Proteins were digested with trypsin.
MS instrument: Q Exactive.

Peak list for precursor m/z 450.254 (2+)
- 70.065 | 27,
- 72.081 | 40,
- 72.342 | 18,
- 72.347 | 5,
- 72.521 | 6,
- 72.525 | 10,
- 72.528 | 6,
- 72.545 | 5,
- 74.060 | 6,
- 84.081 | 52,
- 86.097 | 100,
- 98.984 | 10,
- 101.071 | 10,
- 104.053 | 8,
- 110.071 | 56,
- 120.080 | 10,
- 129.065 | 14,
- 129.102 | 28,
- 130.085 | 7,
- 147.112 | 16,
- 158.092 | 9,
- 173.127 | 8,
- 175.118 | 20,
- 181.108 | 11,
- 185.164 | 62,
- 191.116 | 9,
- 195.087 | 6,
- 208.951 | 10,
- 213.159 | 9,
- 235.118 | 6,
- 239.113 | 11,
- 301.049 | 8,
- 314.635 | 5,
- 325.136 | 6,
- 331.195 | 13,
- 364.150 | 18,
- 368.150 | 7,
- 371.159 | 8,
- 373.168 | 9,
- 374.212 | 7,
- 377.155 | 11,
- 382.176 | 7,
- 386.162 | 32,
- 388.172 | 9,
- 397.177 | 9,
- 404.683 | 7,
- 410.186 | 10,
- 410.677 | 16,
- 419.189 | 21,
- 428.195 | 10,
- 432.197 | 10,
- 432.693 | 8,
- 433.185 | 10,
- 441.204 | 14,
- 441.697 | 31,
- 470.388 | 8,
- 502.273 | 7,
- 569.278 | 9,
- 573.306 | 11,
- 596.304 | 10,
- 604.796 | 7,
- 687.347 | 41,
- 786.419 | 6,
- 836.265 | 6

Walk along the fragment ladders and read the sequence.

The 2+ precursor at m/z 450.254 corresponds to a neutral mass of 898.493 Da.

y ions read from the C-terminal end; the starting point is water plus a proton (19.018):
y1 175.118: +156.100 = R
y3 374.212: +199.094 = a gap, perhaps A + Q
y4 502.273: +128.061 = Q
y5 573.306: +71.033 = A
y6 687.347: +114.041 = N
y7 786.419: +99.072 = V
From: last y ion; to: whole peptide (MH+); difference: 113.08 = L/I

Combined: LVNAQ(199.094 Da)R. These steps give only the mass of each gap. Read L as L or I.

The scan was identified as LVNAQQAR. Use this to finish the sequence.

- QA: calculated 199.096, observed 199.094
The whole peptide comes to 898.498 Da, against 898.493 measured.

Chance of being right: 99%
Peak assignments: y1 = 175.118, y3 = 374.212, y4 = 502.273, y5 = 573.306, y6 = 687.347, y7 = 786.419, b2 = 213.159, y1-NH3 = 158.092, a2 = 185.164, imm(V) = 72.081, imm(L/I) = 86.097, imm(Q) = 101.071